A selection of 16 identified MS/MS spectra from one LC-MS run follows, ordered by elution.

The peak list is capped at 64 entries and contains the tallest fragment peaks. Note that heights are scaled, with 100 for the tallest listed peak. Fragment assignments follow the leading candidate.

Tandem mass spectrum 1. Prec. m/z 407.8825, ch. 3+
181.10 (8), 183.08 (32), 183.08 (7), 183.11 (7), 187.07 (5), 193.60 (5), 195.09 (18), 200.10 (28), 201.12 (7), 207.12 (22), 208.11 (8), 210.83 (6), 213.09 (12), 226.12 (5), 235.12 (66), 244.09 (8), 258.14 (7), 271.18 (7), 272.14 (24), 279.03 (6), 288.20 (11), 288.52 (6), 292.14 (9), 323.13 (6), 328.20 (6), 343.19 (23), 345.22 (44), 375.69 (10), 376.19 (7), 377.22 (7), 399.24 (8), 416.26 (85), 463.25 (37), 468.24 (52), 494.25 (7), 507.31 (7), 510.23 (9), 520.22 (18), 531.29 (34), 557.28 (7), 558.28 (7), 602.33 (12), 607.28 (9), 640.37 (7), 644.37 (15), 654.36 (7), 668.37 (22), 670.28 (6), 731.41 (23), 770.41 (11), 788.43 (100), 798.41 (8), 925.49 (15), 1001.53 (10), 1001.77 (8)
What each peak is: y2 (288.20), y3 (345.22), y4 (416.26), y5 (531.29), y6 (644.37), y7 (731.41), y8 (788.43), y9 (925.49), y9^2+ (463.25), b2 (200.10), y2-NH3 (271.18), y3-NH3 (328.20), y4-NH3 (399.24), y8-H2O (770.41), b2-NH3 (183.08), internal SL-H2O (183.11), internal DA (187.07), internal HG (195.09), internal SL (201.12), internal PH-CO (207.12), internal QP (226.12), internal PH (235.12), internal DAG (244.09), internal GSL (258.14), internal PHG (292.14), internal PHGSLD (607.28)
First choice: AQPHGSLDAGLR
Confidence in the match: 99%
Calculated monoisotopic mass: 1220.6262 Da | Neutral mass: 1220.626 Da

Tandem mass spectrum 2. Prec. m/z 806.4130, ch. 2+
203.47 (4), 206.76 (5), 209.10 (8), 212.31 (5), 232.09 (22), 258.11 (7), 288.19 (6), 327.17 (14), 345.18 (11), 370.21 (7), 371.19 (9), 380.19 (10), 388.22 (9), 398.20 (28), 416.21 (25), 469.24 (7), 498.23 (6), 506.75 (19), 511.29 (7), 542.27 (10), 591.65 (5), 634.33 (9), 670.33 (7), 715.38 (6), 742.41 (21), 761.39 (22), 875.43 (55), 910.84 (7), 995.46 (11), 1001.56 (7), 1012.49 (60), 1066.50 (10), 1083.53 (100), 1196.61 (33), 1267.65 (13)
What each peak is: y7 (761.39), y8 (875.43), y9 (1012.49), y9^2+ (506.75), y10 (1083.53), y10^2+ (542.27), y11 (1196.61), y12 (1267.65), y12^2+ (634.33), b3 (232.09), b4 (345.18), b5 (416.21), y9-NH3 (995.46), y9-NH3^2+ (498.23), y10-NH3 (1066.50), b4-H2O (327.17), b5-H2O (398.20), b6-H2O (511.29), a5 (388.22), internal AH (209.10)
First choice: SGSLAIAHNGNLTNSR
Confidence in the match: 90%
Calculated monoisotopic mass: 1610.8125 Da | Neutral mass: 1610.811 Da

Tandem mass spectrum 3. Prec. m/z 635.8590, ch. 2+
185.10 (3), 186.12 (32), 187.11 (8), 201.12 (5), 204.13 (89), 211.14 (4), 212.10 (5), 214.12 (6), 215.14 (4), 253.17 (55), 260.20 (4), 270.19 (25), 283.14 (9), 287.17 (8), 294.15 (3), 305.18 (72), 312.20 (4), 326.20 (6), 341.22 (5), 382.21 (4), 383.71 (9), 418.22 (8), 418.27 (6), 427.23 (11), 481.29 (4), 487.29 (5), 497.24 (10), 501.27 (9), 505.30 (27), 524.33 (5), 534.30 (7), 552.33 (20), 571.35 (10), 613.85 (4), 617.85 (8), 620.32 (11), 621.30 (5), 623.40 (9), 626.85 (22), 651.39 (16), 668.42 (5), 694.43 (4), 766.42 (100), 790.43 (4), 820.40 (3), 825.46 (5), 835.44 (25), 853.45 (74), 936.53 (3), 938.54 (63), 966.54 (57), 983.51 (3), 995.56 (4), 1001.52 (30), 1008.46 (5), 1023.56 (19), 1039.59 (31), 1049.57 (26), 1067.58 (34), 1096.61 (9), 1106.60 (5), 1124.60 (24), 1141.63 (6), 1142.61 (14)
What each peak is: y2 (204.13), y3 (305.18), y4 (418.27), y5 (505.30), y6 (620.32), y8 (790.43), y10 (1001.52), y10^2+ (501.27), b2 (270.19), b4 (481.29), b5 (552.33), b6 (651.39), b6^2+ (326.20), b7 (766.42), b7^2+ (383.71), b8 (853.45), b8^2+ (427.23), b9 (966.54), b10 (1067.58), b10^2+ (534.30), b11 (1124.60), y2-H2O (186.12), y2-NH3 (187.11), y3-H2O (287.17), y5-H2O (487.29), y10-H2O (983.51), b2-NH3 (253.17), b8-H2O (835.44), b8-H2O^2+ (418.22), b10-H2O (1049.57), b11-H2O (1106.60), a5 (524.33), a6 (623.40), a8 (825.46), a9 (938.54), a10 (1039.59), a11 (1096.61), precursor-H2O^2+ (626.85), internal SL (201.12), internal PN (212.10), internal LT (215.14), internal PNA (283.14), internal PNAV (382.21), internal PNAVD (497.24)
First choice: LRPNAVDSLTGK
Confidence in the match: 99%
Calculated monoisotopic mass: 1269.7041 Da | Neutral mass: 1269.703 Da

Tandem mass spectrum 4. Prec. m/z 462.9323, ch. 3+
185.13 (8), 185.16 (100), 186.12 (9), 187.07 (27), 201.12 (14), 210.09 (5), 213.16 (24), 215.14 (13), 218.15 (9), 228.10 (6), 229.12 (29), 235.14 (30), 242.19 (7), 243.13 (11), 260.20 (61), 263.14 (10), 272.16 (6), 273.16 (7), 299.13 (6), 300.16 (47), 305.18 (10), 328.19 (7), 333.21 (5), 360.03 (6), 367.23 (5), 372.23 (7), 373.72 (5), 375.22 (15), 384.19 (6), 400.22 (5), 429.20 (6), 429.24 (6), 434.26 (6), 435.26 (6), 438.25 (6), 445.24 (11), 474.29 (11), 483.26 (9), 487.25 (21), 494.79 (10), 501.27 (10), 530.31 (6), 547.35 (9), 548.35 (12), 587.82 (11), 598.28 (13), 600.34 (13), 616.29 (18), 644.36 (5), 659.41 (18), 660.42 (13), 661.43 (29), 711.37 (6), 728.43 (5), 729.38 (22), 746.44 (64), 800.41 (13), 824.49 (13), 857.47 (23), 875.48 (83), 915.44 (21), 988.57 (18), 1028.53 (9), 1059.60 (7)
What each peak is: y2 (260.20), y3 (375.22), y4 (474.29), y6 (659.41), y7 (746.44), y7^2+ (373.72), y8 (875.48), y8^2+ (438.25), y9 (988.57), y9^2+ (494.79), y10 (1059.60), y10^2+ (530.31), y11^2+ (587.82), y12^2+ (644.36), b2 (213.16), b3 (328.19), y2-H2O (242.19), y7-H2O (728.43), y8-H2O (857.47), y8-H2O^2+ (429.24), a2 (185.16), internal AI (185.13), internal GK (186.12), internal DA (187.07), internal LD-CO (201.12), internal IE-CO (215.14), internal LD (229.12), internal IE (243.13), internal SGK (273.16), internal LDA (300.16), internal SGKV (372.23), internal GKVD (400.22), internal DAIE (429.20)
First choice: VLDAIESGKVDLK
Confidence in the match: 99%
Calculated monoisotopic mass: 1385.7766 Da | Neutral mass: 1385.775 Da
Likely interfering peptide: VYILTSVK [z=2] - b2 (263.14), y3 (333.21), y4 (434.26), y5 (547.35), y6 (660.42)

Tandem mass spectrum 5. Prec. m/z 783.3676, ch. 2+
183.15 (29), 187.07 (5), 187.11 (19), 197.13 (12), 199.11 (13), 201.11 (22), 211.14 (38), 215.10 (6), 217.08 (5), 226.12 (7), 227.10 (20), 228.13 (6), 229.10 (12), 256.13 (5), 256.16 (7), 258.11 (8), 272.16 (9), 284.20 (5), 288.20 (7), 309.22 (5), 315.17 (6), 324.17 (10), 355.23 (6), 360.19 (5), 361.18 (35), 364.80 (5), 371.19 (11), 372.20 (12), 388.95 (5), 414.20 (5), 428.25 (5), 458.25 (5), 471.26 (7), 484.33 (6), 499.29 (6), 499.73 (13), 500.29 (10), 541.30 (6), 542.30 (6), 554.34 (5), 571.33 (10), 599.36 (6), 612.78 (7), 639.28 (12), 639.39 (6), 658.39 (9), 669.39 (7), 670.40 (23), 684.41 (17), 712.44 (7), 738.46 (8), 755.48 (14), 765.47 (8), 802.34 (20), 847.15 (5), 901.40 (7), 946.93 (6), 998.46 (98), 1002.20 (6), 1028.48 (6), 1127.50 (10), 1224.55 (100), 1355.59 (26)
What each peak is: y3 (361.18), y5 (639.28), y6 (802.34), y7 (901.40), y8 (998.46), y8^2+ (499.73), y9 (1127.50), y10 (1224.55), y10^2+ (612.78), y11 (1355.59), b2 (211.14), b3-H2O (324.17), a2 (183.15), internal GE (187.07), internal PV (197.13), internal PE-CO (199.11), internal PM-CO (201.11), internal PE (227.10), internal PM (229.10), internal PVY (360.19)
First choice: LPMPEPVYYDGER
Confidence in the match: 99%
Calculated monoisotopic mass: 1564.7232 Da | Neutral mass: 1564.721 Da

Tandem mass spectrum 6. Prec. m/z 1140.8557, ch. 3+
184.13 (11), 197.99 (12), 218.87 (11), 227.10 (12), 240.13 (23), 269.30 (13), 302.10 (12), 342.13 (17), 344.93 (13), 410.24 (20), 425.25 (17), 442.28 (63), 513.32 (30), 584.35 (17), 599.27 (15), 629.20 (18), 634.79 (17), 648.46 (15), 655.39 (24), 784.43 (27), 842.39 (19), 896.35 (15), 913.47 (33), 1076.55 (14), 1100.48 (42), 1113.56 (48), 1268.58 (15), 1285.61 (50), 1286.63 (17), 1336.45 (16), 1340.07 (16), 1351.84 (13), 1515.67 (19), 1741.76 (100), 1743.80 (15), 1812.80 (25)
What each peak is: y4 (442.28), y5 (513.32), y6 (584.35), y7 (655.39), y8 (784.43), y9 (913.47), y11 (1113.56), y13 (1285.61), y15 (1515.67), y17 (1741.76), y18 (1812.80), b8 (842.39), b10 (1100.48), b12 (1268.58), y4-NH3 (425.25), y13-NH3^2+ (634.79), internal EP (227.10), internal PAA (240.13), internal DDA (302.10), internal PAAAV (410.24), internal PEDDGD (629.20)
First choice: VLDDAEAQEEPAAAVVAPEDDGDAEEEAAAPVAR
Confidence in the match: 90%
Calculated monoisotopic mass: 3419.5488 Da | Neutral mass: 3419.545 Da

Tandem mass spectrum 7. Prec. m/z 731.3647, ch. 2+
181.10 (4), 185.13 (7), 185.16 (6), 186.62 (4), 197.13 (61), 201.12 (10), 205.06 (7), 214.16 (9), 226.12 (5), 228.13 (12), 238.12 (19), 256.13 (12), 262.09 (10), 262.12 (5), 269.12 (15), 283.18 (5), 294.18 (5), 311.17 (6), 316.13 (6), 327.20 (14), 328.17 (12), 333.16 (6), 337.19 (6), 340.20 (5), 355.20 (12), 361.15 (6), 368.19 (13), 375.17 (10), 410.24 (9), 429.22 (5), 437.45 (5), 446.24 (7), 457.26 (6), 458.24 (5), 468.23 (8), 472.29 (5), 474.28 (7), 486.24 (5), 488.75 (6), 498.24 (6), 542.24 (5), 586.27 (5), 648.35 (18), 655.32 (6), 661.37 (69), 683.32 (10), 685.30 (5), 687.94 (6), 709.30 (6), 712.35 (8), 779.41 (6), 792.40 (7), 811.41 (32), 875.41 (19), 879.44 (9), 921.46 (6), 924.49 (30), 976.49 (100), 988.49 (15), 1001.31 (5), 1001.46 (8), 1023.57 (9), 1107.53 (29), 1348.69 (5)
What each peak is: y2 (294.18), y6 (661.37), y7 (792.40), y8 (879.44), y9 (976.49), y9^2+ (488.75), y10 (1107.53), b3 (256.13), b4 (355.20), b5 (486.24), b3-H2O (238.12), b4-H2O (337.19), b5-H2O (468.23), a3 (228.13), a4 (327.20), a5 (458.24), internal PGN (269.12), internal MPS (316.13), internal PVM (328.17), internal PGNV (368.19), internal TPVM (429.22)
First choice: GTPVMPSMPGNVFK
Confidence in the match: 99%
Calculated monoisotopic mass: 1460.7156 Da | Neutral mass: 1460.715 Da
Likely interfering peptide: LGGM(ox)VLYGIM(ox)GYR [z=2] - b4 (375.17), y4 (542.24), y5 (655.32), y6 (712.35), y7 (875.41), y8 (988.49)

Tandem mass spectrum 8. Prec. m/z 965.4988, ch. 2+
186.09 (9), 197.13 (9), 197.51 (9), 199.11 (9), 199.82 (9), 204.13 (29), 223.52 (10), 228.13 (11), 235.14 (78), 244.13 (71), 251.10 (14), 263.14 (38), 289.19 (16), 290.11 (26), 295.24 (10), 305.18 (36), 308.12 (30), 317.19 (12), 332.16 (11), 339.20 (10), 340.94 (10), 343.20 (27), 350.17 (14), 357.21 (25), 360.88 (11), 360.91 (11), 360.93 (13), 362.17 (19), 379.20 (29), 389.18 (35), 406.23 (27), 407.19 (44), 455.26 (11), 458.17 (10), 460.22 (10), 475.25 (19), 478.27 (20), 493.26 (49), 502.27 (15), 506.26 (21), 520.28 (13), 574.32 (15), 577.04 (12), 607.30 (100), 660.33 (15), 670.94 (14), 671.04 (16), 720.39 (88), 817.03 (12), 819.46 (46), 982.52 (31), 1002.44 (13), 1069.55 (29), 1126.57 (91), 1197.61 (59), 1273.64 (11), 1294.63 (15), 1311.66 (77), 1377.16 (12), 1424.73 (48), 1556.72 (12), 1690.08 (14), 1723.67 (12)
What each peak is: y2 (204.13), y3 (305.18), y4 (406.23), y5 (493.26), y6 (607.30), y7 (720.39), y8 (819.46), y9 (982.52), y10 (1069.55), y11 (1126.57), y12 (1197.61), y13 (1311.66), y14 (1424.73), b2 (263.14), b3 (350.17), b4 (407.19), b5 (506.26), y5-H2O (475.25), y13-NH3 (1294.63), b3-H2O (332.16), b4-H2O (389.18), a2 (235.14), a4 (379.20), a5 (478.27), internal NA (186.09), internal LN (228.13), internal SGV (244.13), internal YS (251.10), internal YSG-H2O (290.11), internal YSG (308.12), internal SGVL (357.21)
First choice: VYSGVLNAGSYVLNSTTGK
Confidence in the match: 99%
Calculated monoisotopic mass: 1928.9844 Da | Neutral mass: 1928.983 Da

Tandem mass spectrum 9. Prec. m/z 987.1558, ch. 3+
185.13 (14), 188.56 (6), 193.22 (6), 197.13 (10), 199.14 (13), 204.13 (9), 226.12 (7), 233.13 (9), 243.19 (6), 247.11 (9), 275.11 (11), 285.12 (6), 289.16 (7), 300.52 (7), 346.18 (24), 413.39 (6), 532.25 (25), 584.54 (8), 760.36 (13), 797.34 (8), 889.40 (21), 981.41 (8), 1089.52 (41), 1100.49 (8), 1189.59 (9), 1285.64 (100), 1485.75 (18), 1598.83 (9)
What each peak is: y2 (289.16), y4 (532.25), y6 (760.36), y7 (889.40), y9 (1089.52), y11 (1285.64), y13 (1485.75), y14 (1598.83), b2 (199.14), b3 (346.18), internal VP (197.13), internal VM(ox) (247.11)
First choice: VVM(ox)LSAEDEENKITVPVSIELDENNR
Confidence in the match: 90%
Calculated monoisotopic mass: 2958.4492 Da | Neutral mass: 2958.446 Da

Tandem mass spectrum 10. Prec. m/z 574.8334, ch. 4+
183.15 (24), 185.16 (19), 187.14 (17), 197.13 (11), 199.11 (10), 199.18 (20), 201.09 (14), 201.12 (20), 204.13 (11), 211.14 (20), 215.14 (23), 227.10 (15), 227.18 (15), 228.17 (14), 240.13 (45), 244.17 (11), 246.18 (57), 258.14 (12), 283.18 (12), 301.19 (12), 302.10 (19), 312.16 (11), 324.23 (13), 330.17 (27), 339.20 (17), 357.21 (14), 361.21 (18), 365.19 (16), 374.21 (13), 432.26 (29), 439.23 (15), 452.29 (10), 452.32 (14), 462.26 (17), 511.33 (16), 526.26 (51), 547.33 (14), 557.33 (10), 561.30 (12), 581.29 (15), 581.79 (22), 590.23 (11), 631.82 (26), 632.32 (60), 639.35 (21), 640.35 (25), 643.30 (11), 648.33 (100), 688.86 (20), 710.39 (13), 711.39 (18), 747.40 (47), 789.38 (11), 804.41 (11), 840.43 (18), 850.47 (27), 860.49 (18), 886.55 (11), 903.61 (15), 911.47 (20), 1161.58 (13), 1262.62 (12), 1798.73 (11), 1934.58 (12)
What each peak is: y3 (432.26), y4 (561.30), y5 (648.33), y6 (747.40), y6^2+ (374.21), y7 (860.49), y10 (1161.58), y10^2+ (581.29), y11 (1262.62), y11^2+ (631.82), b2 (258.14), b3 (357.21), b2-H2O (240.13), b3-H2O (339.20), b4-H2O (452.29), b8-H2O (903.61), internal GDE (302.10), internal PLL (324.23), internal LKPL (452.32)
First choice: EKVLKPLLLTGDELVSEKER
Confidence in the match: 90%
Calculated monoisotopic mass: 2295.3050 Da | Neutral mass: 2295.304 Da
Likely interfering peptide: GLPMNEAVAEAISYTR [z=3] - y3 (439.23), y4 (526.26), y5 (639.35), y6 (710.39)

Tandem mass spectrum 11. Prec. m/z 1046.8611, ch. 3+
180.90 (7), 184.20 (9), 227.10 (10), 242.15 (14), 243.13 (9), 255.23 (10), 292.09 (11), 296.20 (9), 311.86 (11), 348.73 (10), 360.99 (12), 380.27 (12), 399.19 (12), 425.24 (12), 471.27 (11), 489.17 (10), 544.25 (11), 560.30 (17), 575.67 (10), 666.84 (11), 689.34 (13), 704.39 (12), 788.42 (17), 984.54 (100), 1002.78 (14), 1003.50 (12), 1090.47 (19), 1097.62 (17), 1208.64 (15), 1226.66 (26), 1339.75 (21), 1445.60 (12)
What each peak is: y5 (560.30), y6 (689.34), y7 (788.42), y9 (984.54), y10 (1097.62), y11 (1226.66), y12 (1339.75), b2 (242.15), y11-H2O (1208.64), internal PE (227.10), internal EI (243.13), internal PVV (296.20), internal SPDV (399.19), internal PVVE (425.24)
First choice: IQPETEVAM(ox)SPDVSGEIIELPVVEGQEVK
Confidence in the match: 90%
Calculated monoisotopic mass: 3137.5690 Da | Neutral mass: 3137.561 Da

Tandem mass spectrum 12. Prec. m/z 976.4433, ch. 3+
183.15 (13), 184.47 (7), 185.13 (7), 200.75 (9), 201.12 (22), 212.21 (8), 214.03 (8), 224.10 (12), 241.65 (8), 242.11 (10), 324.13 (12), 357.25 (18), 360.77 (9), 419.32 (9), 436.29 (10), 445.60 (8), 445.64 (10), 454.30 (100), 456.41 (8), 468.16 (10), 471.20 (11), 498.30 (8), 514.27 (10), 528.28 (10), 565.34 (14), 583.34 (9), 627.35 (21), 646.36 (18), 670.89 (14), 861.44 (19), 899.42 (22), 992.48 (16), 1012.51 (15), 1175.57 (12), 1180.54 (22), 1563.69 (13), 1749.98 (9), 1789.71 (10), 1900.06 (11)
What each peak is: y3 (357.25), y4 (454.30), y5 (583.34), y7 (861.44), y8 (992.48), y10 (1180.54), b2 (201.12), b8 (899.42), b9 (1012.51), b10 (1175.57), b14 (1563.69), y4-H2O (436.29), y5-H2O (565.34), internal PSG-H2O (224.10), internal PSG (242.11), internal AHD (324.13), internal FAHD (471.20)
First choice: SLEVFAHDIYGDTDPSGMMYDEPPIK
Confidence in the match: 90%
Calculated monoisotopic mass: 2926.3041 Da | Neutral mass: 2926.308 Da

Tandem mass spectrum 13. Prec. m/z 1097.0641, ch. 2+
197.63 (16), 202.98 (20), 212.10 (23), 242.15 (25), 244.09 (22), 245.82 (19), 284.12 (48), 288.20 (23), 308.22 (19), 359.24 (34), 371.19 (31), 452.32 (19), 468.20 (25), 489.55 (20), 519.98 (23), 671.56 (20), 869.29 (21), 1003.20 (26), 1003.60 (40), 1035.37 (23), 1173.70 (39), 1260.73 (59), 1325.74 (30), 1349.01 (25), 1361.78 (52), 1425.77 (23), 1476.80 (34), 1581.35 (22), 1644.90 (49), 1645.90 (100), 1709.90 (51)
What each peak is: y2 (288.20), y3 (359.24), y13 (1425.77), b3 (242.15), b4 (371.19), y9-CH4SO (1003.60), y11-CH4SO (1173.70), y12-CH4SO (1260.73), y13-CH4SO (1361.78), y14-CH4SO (1476.80), y16-CH4SO (1644.90), b5-NH3 (468.20)
First choice: LGAENPADTSGLFTM(ox)TVLALR
Confidence in the match: 90%
Calculated monoisotopic mass: 2192.1147 Da | Neutral mass: 2192.114 Da

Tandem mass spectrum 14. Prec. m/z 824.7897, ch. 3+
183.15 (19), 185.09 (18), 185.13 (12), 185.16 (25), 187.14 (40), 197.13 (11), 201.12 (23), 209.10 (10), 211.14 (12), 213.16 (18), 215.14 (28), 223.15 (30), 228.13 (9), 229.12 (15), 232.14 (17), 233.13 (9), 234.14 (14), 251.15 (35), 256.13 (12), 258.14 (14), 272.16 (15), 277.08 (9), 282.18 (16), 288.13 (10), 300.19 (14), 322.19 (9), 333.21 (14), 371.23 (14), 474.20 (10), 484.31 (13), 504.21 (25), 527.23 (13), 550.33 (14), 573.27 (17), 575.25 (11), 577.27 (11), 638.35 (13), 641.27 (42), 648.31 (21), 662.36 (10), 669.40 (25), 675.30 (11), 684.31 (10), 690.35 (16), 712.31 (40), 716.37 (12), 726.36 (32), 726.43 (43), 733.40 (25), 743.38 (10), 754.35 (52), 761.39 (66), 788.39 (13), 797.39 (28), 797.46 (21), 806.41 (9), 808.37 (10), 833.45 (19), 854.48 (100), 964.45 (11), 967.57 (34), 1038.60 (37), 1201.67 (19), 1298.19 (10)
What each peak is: y2 (232.14), y6 (669.40), y7 (726.43), y8 (797.46), y9 (854.48), y10 (967.57), y11 (1038.60), y12 (1201.67), b2 (213.16), b3 (300.19), b5 (484.31), b3-H2O (282.18), a2 (185.16), internal APS (256.13), internal SLA (272.16), internal VSLA (371.23), internal PSLTEM(ox) (675.30)
First choice: IVSLAPSLTEM(ox)LYAIGAGPQLVGR
Confidence in the match: 90%
Calculated monoisotopic mass: 2471.3458 Da | Neutral mass: 2471.347 Da

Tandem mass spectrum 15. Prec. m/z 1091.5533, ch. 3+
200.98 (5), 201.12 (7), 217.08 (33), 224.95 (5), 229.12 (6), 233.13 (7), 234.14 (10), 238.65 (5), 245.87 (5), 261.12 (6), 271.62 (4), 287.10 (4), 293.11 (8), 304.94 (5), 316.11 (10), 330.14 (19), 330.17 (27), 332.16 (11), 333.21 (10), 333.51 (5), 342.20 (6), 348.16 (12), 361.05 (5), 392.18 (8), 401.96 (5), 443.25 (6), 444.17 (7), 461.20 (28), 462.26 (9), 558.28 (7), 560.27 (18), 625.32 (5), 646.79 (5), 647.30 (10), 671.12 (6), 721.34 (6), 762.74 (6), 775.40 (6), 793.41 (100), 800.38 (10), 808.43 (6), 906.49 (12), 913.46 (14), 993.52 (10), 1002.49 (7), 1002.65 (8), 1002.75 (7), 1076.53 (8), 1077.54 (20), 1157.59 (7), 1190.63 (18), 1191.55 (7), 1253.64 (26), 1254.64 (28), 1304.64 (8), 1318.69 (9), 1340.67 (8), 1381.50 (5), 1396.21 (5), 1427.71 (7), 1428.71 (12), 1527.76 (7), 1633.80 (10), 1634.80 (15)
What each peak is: y2 (234.14), y3 (333.21), y4 (462.26), y5 (625.32), y7 (793.41), y8 (906.49), y9 (993.52), y11 (1253.64), y12 (1340.67), y13 (1427.71), b2 (217.08), b3 (330.17), b4 (443.25), b5 (558.28), b6 (721.34), b9 (1077.54), b10 (1190.63), b11 (1318.69), b14 (1633.80), y7-H2O (775.40), internal SI (201.12), internal LD (229.12), internal PY-CO (233.13), internal PY (261.12), internal YE (293.11), internal AED (316.11), internal SPY-H2O (330.14), internal PAY (332.16), internal LLD (342.20), internal SPY (348.16), internal LDY (392.18), internal QAED (444.17), internal PAYE (461.20), internal PAYEV (560.27), internal PAYEVS (647.30), y11 M+1 (1254.64), b14 M+1 (1634.80)
First choice: SELLDYLKDLQAEDIVSSPYSIPAYEVSK
Confidence in the match: 99%
Calculated monoisotopic mass: 3271.6388 Da | Neutral mass: 3271.638 Da

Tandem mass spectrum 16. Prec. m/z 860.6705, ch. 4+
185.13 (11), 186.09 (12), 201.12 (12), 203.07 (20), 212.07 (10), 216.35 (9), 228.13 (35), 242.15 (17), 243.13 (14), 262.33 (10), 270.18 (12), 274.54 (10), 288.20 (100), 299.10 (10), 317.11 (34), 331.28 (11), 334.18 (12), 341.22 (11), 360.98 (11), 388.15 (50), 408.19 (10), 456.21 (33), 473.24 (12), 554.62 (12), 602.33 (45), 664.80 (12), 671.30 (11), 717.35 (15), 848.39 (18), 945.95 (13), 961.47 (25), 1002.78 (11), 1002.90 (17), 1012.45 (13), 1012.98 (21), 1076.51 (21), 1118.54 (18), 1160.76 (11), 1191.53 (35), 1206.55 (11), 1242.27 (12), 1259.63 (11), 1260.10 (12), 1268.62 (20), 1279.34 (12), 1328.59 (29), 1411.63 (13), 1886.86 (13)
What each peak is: y2 (288.20), y5 (602.33), y6 (717.35), y7 (848.39), y8 (961.47), y9 (1076.51), y10 (1191.53), y11 (1328.59), y11^2+ (664.80), b2 (203.07), b3 (317.11), b4 (388.15), y12-CH4SO (1411.63), y16-CH4SO (1886.86), y20-NH3^2+ (1206.55), b3-H2O (299.10), internal AL (185.13), internal NA (186.09), internal GVA (228.13), internal ALG (242.15), internal IE (243.13), internal LGV (270.18), internal ALGV (341.22)
First choice: SDNALGVALGIEVLHNFTLM(ox)HDDIMDQADLR
Confidence in the match: 90%
Calculated monoisotopic mass: 3438.6548 Da | Neutral mass: 3438.653 Da

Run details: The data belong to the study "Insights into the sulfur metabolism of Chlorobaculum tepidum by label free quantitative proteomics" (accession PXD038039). The sample analysed here came from Chlorobaculum tepidum TLS. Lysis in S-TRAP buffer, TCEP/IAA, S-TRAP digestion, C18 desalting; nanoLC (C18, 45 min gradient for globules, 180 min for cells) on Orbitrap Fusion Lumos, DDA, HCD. The proteins had been digested by trypsin. Fragmentation = HCD.